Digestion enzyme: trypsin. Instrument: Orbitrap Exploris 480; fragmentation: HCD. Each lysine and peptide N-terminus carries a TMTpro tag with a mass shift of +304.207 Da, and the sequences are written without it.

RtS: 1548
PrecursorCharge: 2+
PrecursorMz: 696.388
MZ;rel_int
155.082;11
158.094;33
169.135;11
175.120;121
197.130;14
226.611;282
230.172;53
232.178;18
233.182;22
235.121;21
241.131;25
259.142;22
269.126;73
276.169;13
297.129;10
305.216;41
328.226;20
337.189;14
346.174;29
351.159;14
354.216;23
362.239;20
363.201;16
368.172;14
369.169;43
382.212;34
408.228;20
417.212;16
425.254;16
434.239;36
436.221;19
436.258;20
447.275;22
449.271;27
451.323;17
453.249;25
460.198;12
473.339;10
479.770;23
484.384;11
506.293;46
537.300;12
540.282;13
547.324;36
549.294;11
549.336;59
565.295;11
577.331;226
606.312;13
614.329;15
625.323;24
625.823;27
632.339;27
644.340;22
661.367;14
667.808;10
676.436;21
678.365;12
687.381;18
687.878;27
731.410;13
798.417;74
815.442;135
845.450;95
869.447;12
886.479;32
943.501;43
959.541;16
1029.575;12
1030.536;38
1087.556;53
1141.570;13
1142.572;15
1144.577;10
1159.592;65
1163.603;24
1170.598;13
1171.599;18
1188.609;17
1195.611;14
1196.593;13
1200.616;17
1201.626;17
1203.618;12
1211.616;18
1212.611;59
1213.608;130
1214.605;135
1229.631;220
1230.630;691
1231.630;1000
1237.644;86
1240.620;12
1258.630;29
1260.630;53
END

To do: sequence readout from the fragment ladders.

The precursor is at m/z 696.388, its charge is 2+, and its neutral mass is 1390.761 Da.

The y ladder begins at 19.018 (water plus a proton) and is read from the C-terminus:
y1 175.120: +156.102 = R
y2 276.169: +101.049 = T
y3 363.201: +87.032 = S
y4 434.239: +71.038 = A
y5 547.324: +113.085 = L/I
y6 661.367: +114.043 = N
y8 815.442: +154.075 = a gap, perhaps G + P
y9 886.479: +71.037 = A
y10 943.501: +57.022 = G
y11 1030.536: +87.035 = S
MH+ minus the last y ion: 361.23 = G with the terminal +304.21

The b ladder begins at 1.007 (a proton) and is read from the N-terminus:
b1 362.239: +361.232 = G with the terminal +304.21
b2 449.271: +87.032 = S
b3 506.293: +57.022 = G
b4 577.331: +71.038 = A
b6 731.410: +154.079 = a gap, perhaps G + P
b7 845.450: +114.040 = N
b9 1029.575: +184.125 = a gap, perhaps A + L/I
Mass difference, last b ion to MH+ minus H2O: 344.18 = a gap (residues unknown)

The steps fix GSGA<gap 154.079>NLASTR, where a mass stands for residues that they leave open. Leu and Ile weigh the same, so both are written L.

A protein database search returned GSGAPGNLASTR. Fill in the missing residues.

154.079: PG, 154.074 by calculation
Its calculated mass is 1390.749 Da, and the precursor gives 1390.761.

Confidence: very strong, 99%
Ions assigned: 158.094 = y(1)-NH3; 175.120 = y(1); 259.142 = y(2)-NH3; 269.126 = internal-PGN; 276.169 = y(2); 305.216 = cleaved tag; 346.174 = y(3)-NH3; 362.239 = b(1); 363.201 = y(3); 382.212 = internal-PGNL; 408.228 = y(8)++; 417.212 = y(4)-NH3; 434.239 = y(4); 449.271 = b(2); 453.249 = internal-PGNLA; 506.293 = b(3); 540.282 = internal-PGNLAS; 547.324 = y(5); 549.336 = a(4); 577.331 = b(4); 644.340 = y(6)-NH3; 661.367 = y(6); 687.381 = prec-H2O++; 687.878 = prec-NH3++; 731.410 = b(6); 798.417 = y(8)-NH3; 815.442 = y(8); 845.450 = b(7); 869.447 = y(9)-NH3; 886.479 = y(9); 943.501 = y(10); 1029.575 = b(9); 1030.536 = y(11); 1200.616 = b(11)-NH3; 1201.626 = b(11)-NH3 isotope